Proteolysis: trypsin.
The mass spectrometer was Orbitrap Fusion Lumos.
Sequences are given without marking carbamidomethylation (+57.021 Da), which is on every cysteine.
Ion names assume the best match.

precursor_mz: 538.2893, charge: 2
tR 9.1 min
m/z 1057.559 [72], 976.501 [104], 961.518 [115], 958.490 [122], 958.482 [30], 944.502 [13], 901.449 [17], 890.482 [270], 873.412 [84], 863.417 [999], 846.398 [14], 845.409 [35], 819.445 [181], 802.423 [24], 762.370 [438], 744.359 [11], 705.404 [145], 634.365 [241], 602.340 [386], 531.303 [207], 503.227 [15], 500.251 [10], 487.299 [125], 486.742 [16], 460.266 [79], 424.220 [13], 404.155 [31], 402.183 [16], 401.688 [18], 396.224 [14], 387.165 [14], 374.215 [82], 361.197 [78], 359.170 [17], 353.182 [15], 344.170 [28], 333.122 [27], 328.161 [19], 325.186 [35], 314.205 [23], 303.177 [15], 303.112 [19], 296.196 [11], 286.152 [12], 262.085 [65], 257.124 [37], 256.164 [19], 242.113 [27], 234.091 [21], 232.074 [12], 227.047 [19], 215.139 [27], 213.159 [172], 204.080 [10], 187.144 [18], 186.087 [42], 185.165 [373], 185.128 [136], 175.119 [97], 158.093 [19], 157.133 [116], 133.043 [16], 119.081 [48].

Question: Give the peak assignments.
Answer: y7 (863.417) | y6 (762.370) | y5 (602.340) | a2 (185.165) | y4 (531.303) | b2 (213.159) | y8-H2O (958.490) | y8 (976.501) | y1 (175.119) | y3 (460.266) | y2 (361.197) | TC internal (262.085) | y7-H2O (845.409) | y2-NH3 (344.170) | LT internal (215.139) | TCA internal (333.122) | b3 (314.205) | TC-CO internal (234.091) | y1-NH3 (158.093) | CAA internal (303.112) | LT-CO internal (187.144) | CAAV internal (402.183) | imm C(cam) (133.043) | y7-NH3 (846.398) | CA internal (232.074) | b3-H2O (296.196) | CA-CO internal (204.080)

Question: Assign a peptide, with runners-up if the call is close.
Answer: VLTCAAVWR - high